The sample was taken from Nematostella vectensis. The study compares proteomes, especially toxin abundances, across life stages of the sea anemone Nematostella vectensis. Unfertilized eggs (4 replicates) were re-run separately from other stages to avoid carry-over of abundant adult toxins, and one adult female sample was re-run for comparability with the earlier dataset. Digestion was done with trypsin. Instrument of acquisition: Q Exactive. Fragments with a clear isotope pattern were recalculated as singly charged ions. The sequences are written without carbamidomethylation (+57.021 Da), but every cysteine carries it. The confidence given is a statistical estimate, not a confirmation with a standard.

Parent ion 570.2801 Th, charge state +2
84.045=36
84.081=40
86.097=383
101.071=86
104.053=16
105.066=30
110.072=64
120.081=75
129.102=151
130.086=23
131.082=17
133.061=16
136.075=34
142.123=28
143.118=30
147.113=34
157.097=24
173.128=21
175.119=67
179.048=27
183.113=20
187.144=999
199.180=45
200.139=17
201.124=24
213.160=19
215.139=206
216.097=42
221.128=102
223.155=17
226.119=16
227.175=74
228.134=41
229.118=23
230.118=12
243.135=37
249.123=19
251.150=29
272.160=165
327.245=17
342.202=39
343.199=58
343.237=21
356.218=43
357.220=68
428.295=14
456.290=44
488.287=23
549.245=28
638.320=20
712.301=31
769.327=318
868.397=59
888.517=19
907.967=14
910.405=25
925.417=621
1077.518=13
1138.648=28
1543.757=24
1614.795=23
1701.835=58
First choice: TIGVGYNMER
Estimated probability: 0.99
Other possibilities: none close
Mods: none; Molecular formula: C48H78N14O16S; Monoisotopic mass: 1138.5441 Da; Bonds covered: 6 of 9; Source protein: Uncharacterized protein (NEMVEDRAFT_v1g243369, A7S7F4); Position in protein: 78-87; Species: Nematostella vectensis; Precursor neutral mass: 1138.546 Da; Order not fixed by the main ion series: T1-I2, N7-E9
Fragment ions:
mz,ion
84.045,imm E-H2O
86.097,imm L/I
104.053,imm M
129.102,GV-CO internal
136.075,imm Y
157.097,GV internal
175.119,y1
187.144,a2
215.139,b2
272.160,b3
549.245,y4
712.301,y5
769.327,y6
868.397,y7
925.417,y8